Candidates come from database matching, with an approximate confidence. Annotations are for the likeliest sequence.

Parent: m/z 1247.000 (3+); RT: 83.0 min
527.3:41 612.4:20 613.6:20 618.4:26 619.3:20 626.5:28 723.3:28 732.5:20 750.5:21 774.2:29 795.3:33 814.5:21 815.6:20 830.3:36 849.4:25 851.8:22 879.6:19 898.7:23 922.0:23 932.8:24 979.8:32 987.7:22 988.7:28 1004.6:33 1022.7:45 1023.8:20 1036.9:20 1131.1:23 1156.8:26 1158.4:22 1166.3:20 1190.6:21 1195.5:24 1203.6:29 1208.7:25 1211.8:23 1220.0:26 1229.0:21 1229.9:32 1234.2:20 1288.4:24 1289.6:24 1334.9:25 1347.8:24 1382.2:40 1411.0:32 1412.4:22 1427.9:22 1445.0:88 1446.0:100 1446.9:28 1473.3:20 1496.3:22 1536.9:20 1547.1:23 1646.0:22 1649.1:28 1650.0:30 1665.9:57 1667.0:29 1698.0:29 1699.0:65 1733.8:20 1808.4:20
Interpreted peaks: y5 527.3, y6 626.5, b7-18 732.5, b7 750.5, y24^2+ 1203.6, y26^2+ 1288.4, b13 1334.9, y13 1347.8, y14-17 1427.9, y14 1445.0, y16 1649.1, y16 iso1 1650.0
Proposed peptides:
#1 VPVDPIEGIDEAVAGTILTEAGFPAEEHAAIVPAIVK (0.60)
#2 something unlisted (0.40)
Observed mass: 3737.978 Da

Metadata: Taxon: Cutibacterium granulosum DSM 20700. The digestion used trypsin. The instrument was Orbitrap Fusion Lumos, and the fragmentation method was CID. Fragments were measured at unit resolution, so match them within 0.5 m/z.